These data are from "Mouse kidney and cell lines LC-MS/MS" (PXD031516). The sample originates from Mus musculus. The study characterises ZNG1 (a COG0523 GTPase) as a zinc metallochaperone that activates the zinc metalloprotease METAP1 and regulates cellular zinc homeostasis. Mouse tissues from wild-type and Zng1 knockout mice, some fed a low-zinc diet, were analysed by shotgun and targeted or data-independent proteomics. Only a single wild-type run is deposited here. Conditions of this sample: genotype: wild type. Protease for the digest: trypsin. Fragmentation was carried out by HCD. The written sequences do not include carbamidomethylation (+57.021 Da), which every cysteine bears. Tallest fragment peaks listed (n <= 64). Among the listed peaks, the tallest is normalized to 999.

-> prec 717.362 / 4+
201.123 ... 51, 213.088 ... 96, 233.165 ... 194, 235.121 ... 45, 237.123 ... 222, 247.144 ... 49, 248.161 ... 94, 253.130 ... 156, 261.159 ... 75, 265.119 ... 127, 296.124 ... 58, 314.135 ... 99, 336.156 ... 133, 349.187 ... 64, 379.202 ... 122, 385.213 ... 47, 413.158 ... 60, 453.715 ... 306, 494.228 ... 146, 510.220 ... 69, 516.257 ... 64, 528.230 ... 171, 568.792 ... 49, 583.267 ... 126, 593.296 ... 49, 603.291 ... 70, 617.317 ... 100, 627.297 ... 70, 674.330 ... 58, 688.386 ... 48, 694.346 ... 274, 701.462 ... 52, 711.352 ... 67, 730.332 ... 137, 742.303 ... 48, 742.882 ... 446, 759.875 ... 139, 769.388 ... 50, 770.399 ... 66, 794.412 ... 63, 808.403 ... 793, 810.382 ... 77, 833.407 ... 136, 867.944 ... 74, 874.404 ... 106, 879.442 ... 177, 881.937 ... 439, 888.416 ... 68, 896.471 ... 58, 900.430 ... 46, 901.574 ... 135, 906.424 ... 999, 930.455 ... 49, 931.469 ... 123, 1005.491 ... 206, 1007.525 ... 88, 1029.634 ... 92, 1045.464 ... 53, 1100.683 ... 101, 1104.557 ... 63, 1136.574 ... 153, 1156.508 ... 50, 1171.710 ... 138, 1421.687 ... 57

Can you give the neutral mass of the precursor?
The expression (m/z − 1.00728) × 4 evaluates to 2865.419 Da.

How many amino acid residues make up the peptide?
25 residues long.

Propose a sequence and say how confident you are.
#1 RDIMSIYKEPPPGMFVVPDTVDMTK | almost certain

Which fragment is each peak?
201.12 -> internal SI | 213.09 -> internal PD | 247.14 -> internal FV | 248.16 -> y2 | 296.12 -> internal PDT-18 | 314.14 -> internal PDT | 349.19 -> internal PPPG | 379.20 -> y3 | 453.72 -> y8^2+ | 494.23 -> y4 | 516.26 -> b4 | 528.23 -> internal PDTVD | 568.79 -> b9^2+ | 593.30 -> y5 | 603.29 -> b5 | 617.32 -> b10^2+ | 627.30 -> internal PPPGMF | 694.35 -> y6 | 742.88 -> b13^2+ | 759.88 -> y14-18^2+ | 808.40 -> b14^2+ | 879.44 -> b7 | 881.94 -> b15^2+ | 888.42 -> y8-18 | 906.42 -> y8 | 930.46 -> y17^2+ | 931.47 -> b16^2+ | 1005.49 -> y9 | 1007.53 -> b8 | 1104.56 -> y10 | 1136.57 -> b9 | 1421.69 -> y13-18

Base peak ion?
For m/z 906.424, the assignment is y8: the last 8 residues (PDTVDMTK), charge 1+.

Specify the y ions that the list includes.
y2, y3, y4, y5, y6, y8, y9, y10 and y17.

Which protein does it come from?
Ubiquitin-conjugating enzyme E2 Z (Ube2z, Q3UE37), residues 108 to 132.

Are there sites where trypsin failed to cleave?
2 altogether: after R1 and K8.